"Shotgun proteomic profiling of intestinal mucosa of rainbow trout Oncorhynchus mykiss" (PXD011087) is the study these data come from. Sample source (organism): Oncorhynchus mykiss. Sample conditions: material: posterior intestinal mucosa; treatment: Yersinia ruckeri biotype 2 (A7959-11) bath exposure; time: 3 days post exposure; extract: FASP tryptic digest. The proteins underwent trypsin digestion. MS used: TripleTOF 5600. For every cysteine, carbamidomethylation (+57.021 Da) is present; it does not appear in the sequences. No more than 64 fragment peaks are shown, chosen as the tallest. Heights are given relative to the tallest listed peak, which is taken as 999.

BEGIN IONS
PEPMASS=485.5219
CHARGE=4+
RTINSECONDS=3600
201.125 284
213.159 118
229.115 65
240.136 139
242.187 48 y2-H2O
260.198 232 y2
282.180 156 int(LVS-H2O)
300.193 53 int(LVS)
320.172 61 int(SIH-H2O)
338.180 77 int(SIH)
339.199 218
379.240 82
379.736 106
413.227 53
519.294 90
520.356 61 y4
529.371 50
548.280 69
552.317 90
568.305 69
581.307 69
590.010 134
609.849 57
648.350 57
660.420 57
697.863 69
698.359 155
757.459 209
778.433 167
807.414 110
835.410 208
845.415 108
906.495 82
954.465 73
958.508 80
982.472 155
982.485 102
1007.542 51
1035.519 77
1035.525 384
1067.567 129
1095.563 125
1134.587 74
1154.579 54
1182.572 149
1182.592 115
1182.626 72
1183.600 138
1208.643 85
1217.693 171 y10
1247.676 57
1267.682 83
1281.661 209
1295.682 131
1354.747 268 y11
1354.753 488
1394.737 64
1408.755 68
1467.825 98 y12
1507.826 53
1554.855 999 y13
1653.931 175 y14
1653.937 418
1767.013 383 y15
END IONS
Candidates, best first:
#1 GDLVSIHSRPEVEFILK	almost certain, 98%
Formula: C88H143N23O26
Monoisotopic mass: 1938.0575 Da
Explained intensity: 30%
Backbone bonds with an ion: 8 of 16
From protein: C-type lectin domain-containing protein (A0A8L0DUZ7)
Protein's organism: Oncorhynchus mykiss
Neutral mass: 1938.058 Da
Order taken from the database: G1-D2, S8-E13, F14-I15, L16-K17